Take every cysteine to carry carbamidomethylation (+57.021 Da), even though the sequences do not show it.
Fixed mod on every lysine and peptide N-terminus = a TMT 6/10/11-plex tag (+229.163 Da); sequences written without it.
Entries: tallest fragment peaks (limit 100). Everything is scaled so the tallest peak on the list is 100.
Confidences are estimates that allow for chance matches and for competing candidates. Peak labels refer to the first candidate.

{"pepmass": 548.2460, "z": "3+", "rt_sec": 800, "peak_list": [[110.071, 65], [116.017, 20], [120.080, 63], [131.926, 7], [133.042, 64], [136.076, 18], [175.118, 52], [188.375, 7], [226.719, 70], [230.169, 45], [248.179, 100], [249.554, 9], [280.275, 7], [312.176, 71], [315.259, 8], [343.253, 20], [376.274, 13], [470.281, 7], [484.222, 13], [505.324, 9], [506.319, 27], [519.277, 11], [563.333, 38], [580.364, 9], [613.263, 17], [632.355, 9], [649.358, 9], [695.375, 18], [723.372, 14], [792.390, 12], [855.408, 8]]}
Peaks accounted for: 175.12 y1 +R; 312.18 y2 +H; 484.22 y4 +GD; 613.26 y5 +E; 343.25 b1 +L; 506.32 b2 +Y; 563.33 b3 +G; 723.37 b4 +C; 315.26 a1; 695.38 a4; 110.07 imm(H); 120.08 imm(F); 133.04 imm(C(cam)); 136.08 imm(Y); 230.17 cleaved tag
Rank 1: LYGCCFEGDHR
Chance of being right: 99%
Other contenders: none
Molecular formula: C67[13C]4H104N19[15N]O21S2 | Explained intensity: 64% | Bond coverage: 8 of 10 | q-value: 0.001 | Order not shown by the fragments: C5-F6, G8-D9

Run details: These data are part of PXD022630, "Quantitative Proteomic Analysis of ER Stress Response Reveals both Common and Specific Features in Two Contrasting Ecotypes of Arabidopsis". Derived from Arabidopsis thaliana. The sample: material: whole seedlings. The peptides result from digestion with trypsin. Data were collected with HCD fragmentation on Q Exactive.